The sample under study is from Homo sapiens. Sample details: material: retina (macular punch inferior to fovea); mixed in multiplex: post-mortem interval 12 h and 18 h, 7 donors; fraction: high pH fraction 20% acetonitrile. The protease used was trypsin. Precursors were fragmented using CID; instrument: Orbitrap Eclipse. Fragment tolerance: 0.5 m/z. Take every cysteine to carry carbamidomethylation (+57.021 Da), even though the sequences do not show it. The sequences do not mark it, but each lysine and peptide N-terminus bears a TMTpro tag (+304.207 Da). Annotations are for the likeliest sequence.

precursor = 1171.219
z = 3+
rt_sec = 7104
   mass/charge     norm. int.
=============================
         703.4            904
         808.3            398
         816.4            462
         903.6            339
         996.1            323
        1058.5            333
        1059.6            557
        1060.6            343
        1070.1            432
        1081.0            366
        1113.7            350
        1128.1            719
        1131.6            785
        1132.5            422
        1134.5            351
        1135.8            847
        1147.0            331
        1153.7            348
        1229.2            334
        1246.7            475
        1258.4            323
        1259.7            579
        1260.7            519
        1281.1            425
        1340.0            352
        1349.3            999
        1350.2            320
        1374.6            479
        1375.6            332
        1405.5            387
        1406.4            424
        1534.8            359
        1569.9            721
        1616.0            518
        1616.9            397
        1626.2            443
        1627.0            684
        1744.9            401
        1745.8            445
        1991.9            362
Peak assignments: y6 703.4; y7 +I 816.4; y9 +NE 1059.6; y12 +EDA 1374.6; b5 903.6; b7 +DL 1131.6; b8 +Q 1259.7; b11 +DQL 1616.0; b12 +E 1744.9; b14++ +DM 996.1; b21++ 1405.5; b25++ 1626.2; y9 iso1 1060.6; b7 iso1 1132.5; b8 iso1 1260.7; y12 iso1 1375.6; b11 iso1 1616.9; b12 iso1 1745.8
Peptide matches:
#1 IDQIEDLQDQLEDMM(+15.99)EDANEIQEALSR | 70%
#2 IDQIEDLQDQLEDM(+15.99)MEDANEIQEALSR | 15%
Protein match: Charged multivesicular body protein 5 (CHMP5, Q9NZZ3) | Organism: Homo sapiens | Neutral mass: 3510.635 Da